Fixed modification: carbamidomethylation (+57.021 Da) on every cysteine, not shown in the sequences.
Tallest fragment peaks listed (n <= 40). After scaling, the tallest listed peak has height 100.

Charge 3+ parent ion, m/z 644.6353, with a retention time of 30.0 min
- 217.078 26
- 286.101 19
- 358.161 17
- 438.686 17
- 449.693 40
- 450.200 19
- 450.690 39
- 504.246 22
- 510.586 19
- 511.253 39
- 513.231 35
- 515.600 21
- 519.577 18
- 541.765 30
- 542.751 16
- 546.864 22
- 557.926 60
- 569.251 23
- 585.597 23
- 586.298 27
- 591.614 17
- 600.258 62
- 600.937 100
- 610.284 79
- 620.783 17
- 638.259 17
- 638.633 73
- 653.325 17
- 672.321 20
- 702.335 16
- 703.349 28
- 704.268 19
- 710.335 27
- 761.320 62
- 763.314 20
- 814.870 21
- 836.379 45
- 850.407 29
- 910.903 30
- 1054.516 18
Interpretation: RTDLCDHALHISHDEL, probability 90%
PTMs: only the fixed ones; Elemental formula: C80H126N26O28S; Theoretical neutral mass: 1930.8956 Da; Explained intensity: 42%; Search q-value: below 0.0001; Order not shown by the fragments: R1-D6, A8-L9, H13-D14, E15-L16
Marked peaks:
y3-H2O	358.161
b7^2	449.693
y4	513.231
b9^2	541.765
y10^2	586.298
y5	600.258
b10^2	610.284
prec-H2O^3	638.633
b12^2	710.335
b6	761.320
b14^2	836.379
y7	850.407

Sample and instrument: The material is from Homo sapiens. Recorded for this sample: material: esophagogastric junction tissue. Digestion of the proteins employed trypsin. MS used: autoflex.